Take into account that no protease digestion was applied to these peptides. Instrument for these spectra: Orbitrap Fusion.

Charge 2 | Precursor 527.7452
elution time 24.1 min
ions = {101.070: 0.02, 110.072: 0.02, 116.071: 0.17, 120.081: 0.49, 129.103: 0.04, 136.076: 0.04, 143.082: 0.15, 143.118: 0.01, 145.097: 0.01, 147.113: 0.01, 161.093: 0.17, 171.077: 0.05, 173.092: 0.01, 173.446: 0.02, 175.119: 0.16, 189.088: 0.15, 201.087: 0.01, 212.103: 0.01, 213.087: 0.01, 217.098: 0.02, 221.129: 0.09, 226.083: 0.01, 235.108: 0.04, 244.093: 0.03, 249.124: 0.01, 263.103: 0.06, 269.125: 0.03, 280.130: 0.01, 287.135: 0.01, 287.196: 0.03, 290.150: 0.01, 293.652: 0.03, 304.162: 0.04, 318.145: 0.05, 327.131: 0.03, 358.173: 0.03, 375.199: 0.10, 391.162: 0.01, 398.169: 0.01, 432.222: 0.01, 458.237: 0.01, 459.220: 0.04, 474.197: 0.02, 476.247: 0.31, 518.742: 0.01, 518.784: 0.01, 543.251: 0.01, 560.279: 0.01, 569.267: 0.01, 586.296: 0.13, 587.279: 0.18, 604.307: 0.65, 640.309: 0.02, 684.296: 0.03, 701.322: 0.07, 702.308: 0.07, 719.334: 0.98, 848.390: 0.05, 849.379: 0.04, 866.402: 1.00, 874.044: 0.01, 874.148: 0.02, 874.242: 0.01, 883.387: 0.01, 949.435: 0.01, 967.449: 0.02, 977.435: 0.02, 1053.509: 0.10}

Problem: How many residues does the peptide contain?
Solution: Its length is 9 residues.

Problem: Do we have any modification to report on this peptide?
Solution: Modifications to report: none.

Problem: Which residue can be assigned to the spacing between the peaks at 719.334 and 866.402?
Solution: Gap 147.068: phenylalanine (F), residue mass 147.068.

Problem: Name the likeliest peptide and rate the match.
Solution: STFDQTAER
How sure: 0.99

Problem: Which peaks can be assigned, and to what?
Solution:
175.119	y1
304.162	y2
375.199	y3
476.247	y4
604.307	y5
719.334	y6
866.402	y7
967.449	y8
189.088	b2
287.135	y2-NH3
358.173	y3-NH3
458.237	y4-H2O
459.220	y4-NH3
586.296	y5-H2O
587.279	y5-NH3
293.652	y5-H2O++
701.322	y6-H2O
702.308	y6-NH3
848.390	y7-H2O
849.379	y7-NH3
949.435	y8-H2O
171.077	b2-H2O
318.145	b3-H2O
161.093	a2
518.742	p-H2O++
145.097	int. TA-CO
173.092	int. TA
201.087	int. AE
221.129	int. TF-CO
235.108	int. FD-CO
244.093	int. DQ
249.124	int. TF
263.103	int. FD
391.162	int. FDQ
101.070	Imm-Q
120.081	Imm-F

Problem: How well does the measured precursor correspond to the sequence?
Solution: theoretical_mz=527.7436; error=+3.0 ppm.

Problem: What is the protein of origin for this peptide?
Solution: TSC22 domain family protein 2 (TSC22D2, O75157), residues 206 to 214.

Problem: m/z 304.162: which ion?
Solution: Ion: y2. m/z: 304.162. Corresponds to the last 2 residues (ER), charge 1+.